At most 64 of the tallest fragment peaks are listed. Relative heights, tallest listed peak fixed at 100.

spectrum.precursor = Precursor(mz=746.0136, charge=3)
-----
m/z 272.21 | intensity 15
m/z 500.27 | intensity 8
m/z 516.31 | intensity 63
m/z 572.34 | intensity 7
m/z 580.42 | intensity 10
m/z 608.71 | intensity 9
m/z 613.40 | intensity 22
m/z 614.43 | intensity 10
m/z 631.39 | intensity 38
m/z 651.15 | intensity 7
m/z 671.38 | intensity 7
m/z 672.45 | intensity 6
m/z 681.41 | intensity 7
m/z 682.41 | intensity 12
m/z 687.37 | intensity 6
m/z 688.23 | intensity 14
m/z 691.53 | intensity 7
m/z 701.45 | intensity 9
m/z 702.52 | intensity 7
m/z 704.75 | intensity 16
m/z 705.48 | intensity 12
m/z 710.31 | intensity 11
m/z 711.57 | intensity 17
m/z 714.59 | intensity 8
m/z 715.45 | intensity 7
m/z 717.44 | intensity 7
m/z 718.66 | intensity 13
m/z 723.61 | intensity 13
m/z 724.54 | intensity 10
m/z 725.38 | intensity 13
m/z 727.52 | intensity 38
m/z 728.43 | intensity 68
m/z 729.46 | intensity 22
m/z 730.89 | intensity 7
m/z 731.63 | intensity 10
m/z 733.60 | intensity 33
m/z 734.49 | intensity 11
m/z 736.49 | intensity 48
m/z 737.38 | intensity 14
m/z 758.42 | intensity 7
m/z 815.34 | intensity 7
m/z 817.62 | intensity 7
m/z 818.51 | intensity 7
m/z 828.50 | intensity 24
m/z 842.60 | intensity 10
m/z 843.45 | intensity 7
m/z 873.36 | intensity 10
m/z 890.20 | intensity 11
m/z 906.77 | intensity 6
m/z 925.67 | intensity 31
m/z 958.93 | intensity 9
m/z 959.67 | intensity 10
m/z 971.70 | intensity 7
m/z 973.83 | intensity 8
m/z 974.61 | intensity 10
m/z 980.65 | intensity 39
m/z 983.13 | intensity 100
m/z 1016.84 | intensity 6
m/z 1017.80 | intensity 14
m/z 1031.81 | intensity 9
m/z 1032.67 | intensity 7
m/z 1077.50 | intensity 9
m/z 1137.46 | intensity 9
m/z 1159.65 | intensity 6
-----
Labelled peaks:
272.21,y_2 +PR
701.45,y_6
758.42,y_7 +G
873.36,y_8 +D
1077.50,y_10 +GF
704.75,y_13 2+ +PYA
828.50,b_8
1159.65,b_11 +PYA
580.42,b_11 2+
608.71,b_12 2+ +G
682.41,b_13 2+ +F
890.20,b_17 2+
983.13,b_19 2+ +AD
730.89,b_14-H2O 2+
687.37,a_7
925.67,b_18 2+ or b_9
1031.81,b_20 2+ or y_20-H2O 2+
Suggested sequence: RAAEETGLPYAGFDGDQADPR
Match probability: 0.99
Lower-ranked matches: none close
PTMs: none
Calculated mass: 2235.0192 Da
Error: -0.1 ppm
Bonds covered: 8 of 20
Measured neutral mass: 2235.019 Da
Stretches of unproven order: R1-L8, P9-A11, D16-Q17, A18-D19, P20-R21

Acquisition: Derived from Clostridioides difficile 630. The proteins were cleaved with trypsin. The spectra come from LTQ Orbitrap Velos, and fragmentation was by CID. Fragment masses are of low resolution, good to about 0.5 m/z.